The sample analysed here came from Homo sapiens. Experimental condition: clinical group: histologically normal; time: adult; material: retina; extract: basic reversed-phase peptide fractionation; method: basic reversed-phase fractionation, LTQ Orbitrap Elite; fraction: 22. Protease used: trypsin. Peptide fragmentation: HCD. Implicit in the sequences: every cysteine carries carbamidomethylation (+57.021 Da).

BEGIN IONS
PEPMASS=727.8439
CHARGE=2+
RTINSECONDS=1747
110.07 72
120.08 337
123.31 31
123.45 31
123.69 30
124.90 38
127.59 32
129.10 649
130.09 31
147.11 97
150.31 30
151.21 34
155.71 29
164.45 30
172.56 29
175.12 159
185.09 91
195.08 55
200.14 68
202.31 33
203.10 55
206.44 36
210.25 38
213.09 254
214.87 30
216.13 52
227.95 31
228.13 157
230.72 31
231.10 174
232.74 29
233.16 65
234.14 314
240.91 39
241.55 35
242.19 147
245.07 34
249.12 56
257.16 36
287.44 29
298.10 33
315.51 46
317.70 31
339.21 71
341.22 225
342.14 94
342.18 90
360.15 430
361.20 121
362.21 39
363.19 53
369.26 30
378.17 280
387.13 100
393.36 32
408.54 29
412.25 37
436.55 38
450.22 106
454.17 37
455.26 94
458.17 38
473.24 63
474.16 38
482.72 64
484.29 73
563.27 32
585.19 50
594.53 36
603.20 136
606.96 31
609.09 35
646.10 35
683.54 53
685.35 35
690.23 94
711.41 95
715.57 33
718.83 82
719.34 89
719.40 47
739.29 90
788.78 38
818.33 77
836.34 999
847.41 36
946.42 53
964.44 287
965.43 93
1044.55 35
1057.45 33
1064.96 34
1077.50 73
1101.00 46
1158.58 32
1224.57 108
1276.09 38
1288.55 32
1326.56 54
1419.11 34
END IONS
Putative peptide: ETFLKPCESESK
Confidence in the match: 99%
Not ruled out: none
Mods: only the fixed ones
Calculated monoisotopic mass: 1453.6759 Da
Precursor mass error: -1.8 ppm
Backbone bonds with an ion: 9 of 11
From protein: Formin-1 (FMN1, Q68DA7)
Neutral mass: 1453.673 Da
Residues whose order the peaks leave open: E1-T2, C7-E8
Annotation:
  120.08 F immonium
  129.10 y1-H2O+
  130.09 y1-NH3+
  147.11 y1+
  203.10 a2+
  213.09 b2-H2O+
  216.13 y2-H2O+
  231.10 b2+
  234.14 y2+
  242.19 LK internal
  249.12 TF internal
  360.15 b3-H2O+
  362.21 TFL internal
  363.19 y3+
  378.17 b3+
  387.13 PCE internal
  450.22 y4+
  473.24 b4-H2O+
  474.16 PCES internal
  482.72 y8++
  603.20 PCESE internal
  718.83 parent-H2O++
  719.34 parent-NH3++
  739.29 y6+
  818.33 y7-H2O+
  836.34 y7+
  964.44 y8+